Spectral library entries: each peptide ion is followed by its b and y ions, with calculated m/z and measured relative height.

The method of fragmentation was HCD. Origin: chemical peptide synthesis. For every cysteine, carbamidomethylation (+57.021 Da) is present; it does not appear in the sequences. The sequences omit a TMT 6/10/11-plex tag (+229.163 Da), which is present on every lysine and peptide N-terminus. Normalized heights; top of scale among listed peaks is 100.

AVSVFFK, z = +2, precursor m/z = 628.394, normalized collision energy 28
{301.207, 79%} <b1>,
{376.276, 38%} <y1>,
{400.276, 99%} <b2>,
{487.308, 50%} <b3>,
{523.344, 50%} <y2>,
{586.376, 68%} <b4>,
{670.413, 90%} <y3>,
{733.445, 49%} <b5>,
{769.481, 29%} <y4>,
{856.513, 100%} <y5>,
{880.513, 20%} <b6>,
{955.581, 59%} <y6>

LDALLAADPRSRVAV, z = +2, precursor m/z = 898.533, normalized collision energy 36
{343.254, 9%} <b1>,
{392.743, 10%} <y7^2>,
{444.293, 2%} <y4>,
{458.281, 27%} <b2>,
{529.318, 16%} <b3>,
{531.325, 4%} <y5>,
{642.402, 22%} <b4>,
{669.896, 9%} <y13^2>,
{687.426, 1%} <y6>,
{754.941, 2%} <b12^2>,
{755.486, 18%} <b5>,
{784.479, 100%} <y7>,
{826.524, 13%} <b6>,
{897.561, 5%} <b7>,
{1012.588, 62%} <b8>,
{1041.580, 2%} <y10>

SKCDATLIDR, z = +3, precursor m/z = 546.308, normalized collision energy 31
{175.119, 79%} <y1>,
{337.734, 4%} <b2^2>,
{475.263, 79%} <b4^2>,
{510.781, 7%} <b5^2>,
{516.314, 4%} <y4>,
{561.305, 21%} <b6^2>,
{617.362, 4%} <y5>,
{617.847, 32%} <b7^2>,
{674.389, 11%} <b8^2>,
{688.399, 32%} <y6>,
{731.902, 100%} <b9^2>

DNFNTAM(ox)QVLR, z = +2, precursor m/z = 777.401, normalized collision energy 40
{175.119, 100%} <y1>,
{288.203, 13%} <y2>,
{345.197, 69%} <b1>,
{387.271, 11%} <y3>,
{459.240, 34%} <b2>,
{515.330, 15%} <y4>,
{606.308, 26%} <b3>,
{720.351, 29%} <b4>,
{821.399, 20%} <b5>,
{892.436, 20%} <b6>,
{1039.472, 2%} <b7>

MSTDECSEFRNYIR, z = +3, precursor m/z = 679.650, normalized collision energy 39
{175.119, 100%} <y1>,
{288.203, 9%} <y2>,
{361.211, 21%} <b1>,
{434.743, 31%} <y6^2>,
{448.243, 11%} <b2>,
{451.266, 10%} <y3>,
{542.780, 4%} <y8^2>,
{549.290, 16%} <b3>,
{565.309, 22%} <y4>,
{622.796, 21%} <y9^2>,
{664.317, 73%} <b4>,
{687.317, 46%} <y10^2>,
{736.821, 13%} <b10^2>,
{744.830, 3%} <y11^2>,
{793.360, 31%} <b5>,
{793.842, 15%} <b11^2>,
{795.354, 3%} <y12^2>,
{838.870, 10%} <y13^2>,
{875.374, 10%} <b12^2>,
{931.916, 12%} <b13^2>,
{953.391, 5%} <b6>,
{1040.423, 3%} <b7>,
{1169.465, 4%} <b8>

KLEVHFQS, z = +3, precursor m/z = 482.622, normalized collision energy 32
{106.050, 2%} <y1>,
{234.108, 5%} <y2>,
{294.218, 1%} <b1^2>,
{381.177, 1%} <y3>,
{415.281, 35%} <b3^2>,
{464.815, 61%} <b4^2>,
{533.345, 100%} <b5^2>,
{606.879, 12%} <b6^2>,
{829.555, 3%} <b3>,
{928.623, 4%} <b4>

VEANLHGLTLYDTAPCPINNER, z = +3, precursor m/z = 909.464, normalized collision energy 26
{175.119, 3%} <y1>,
{447.256, 13%} <b6^2>,
{475.766, 22%} <b7^2>,
{500.237, 10%} <y8^2>,
{532.309, 21%} <b8^2>,
{535.756, 2%} <y9^2>,
{582.832, 26%} <b9^2>,
{639.374, 28%} <b10^2>,
{643.361, 3%} <b4>,
{720.906, 28%} <b11^2>,
{742.384, 20%} <y6>,
{756.445, 12%} <b5>,
{778.420, 36%} <b12^2>,
{828.943, 29%} <b13^2>,
{864.462, 67%} <b14^2>,
{893.504, 10%} <b6>,
{993.004, 9%} <b16^2>,
{999.468, 100%} <y8>,
{1063.610, 2%} <b8>,
{1070.505, 15%} <y9>,
{1171.552, 22%} <y10>,
{1286.579, 18%} <y11>,
{1449.643, 16%} <y12>,
{1562.727, 3%} <y13>,
{1663.774, 6%} <y14>

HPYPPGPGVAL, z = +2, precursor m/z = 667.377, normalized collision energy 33
{132.102, 3%} <y1>,
{203.139, 6%} <y2>,
{367.229, 28%} <b1>,
{439.740, 8%} <b6^2>,
{456.282, 8%} <y5>,
{464.282, 4%} <b2>,
{488.266, 1%} <b7^2>,
{513.303, 2%} <y6>,
{516.777, 42%} <b8^2>,
{566.311, 20%} <b9^2>,
{601.830, 9%} <b10^2>,
{610.356, 9%} <y7>,
{627.345, 100%} <b3>,
{707.409, 33%} <y8>,
{724.398, 6%} <b4>,
{878.472, 14%} <b6>,
{1032.546, 5%} <b8>,
{1131.615, 2%} <b9>